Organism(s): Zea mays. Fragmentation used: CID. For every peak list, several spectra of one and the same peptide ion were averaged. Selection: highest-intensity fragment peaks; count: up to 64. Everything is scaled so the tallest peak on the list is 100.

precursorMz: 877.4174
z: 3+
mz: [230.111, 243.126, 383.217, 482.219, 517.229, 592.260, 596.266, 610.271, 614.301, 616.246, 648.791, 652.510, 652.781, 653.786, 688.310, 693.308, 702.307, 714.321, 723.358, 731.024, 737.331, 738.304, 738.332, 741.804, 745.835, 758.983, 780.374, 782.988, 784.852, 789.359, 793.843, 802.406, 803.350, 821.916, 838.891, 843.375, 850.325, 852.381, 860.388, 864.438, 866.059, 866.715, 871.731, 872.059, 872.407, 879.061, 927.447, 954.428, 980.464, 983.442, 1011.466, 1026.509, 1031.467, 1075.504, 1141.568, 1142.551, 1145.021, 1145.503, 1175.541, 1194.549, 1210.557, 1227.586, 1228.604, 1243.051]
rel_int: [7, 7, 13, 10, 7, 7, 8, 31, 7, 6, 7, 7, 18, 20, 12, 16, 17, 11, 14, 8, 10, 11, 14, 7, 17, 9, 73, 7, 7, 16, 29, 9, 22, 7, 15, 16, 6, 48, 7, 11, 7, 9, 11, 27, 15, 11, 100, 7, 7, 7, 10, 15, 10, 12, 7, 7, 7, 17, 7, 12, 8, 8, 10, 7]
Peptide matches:
1. ELVC(+57.02)GLSHMYNVSNVFGIQN(+0.98)GYK - near certain
Modifications: carbamidomethylation on C4 and deamidation on N20; Bond coverage: 11 of 22; Order not fixed by the main ion series: E1-L2, C4-N11, N20-K23
Peak labels: b2 243.126 | y4 482.219 | y5 610.271 | y11²⁺ 614.301 | b11²⁺ 652.781 | b12-H2O²⁺ 693.308 | b12²⁺ 702.307 | y6 723.358 | b13-NH3²⁺ 737.331 | b13²⁺ 745.835 | y7 780.374 | b14-H2O²⁺ 793.843 | b15-H2O²⁺ 843.375 | b15²⁺ 852.381 | prec-NH3³⁺ 871.731 | prec-NH3³⁺ M+1 872.059 | prec-NH3³⁺ M+2 872.407 | y8 927.447 | b17²⁺ 954.428 | y9 1026.509 | y20²⁺ 1145.021 | y21²⁺ 1194.549 | y11-NH3 1210.557 | y11 1227.586 | y11 M+1 1228.604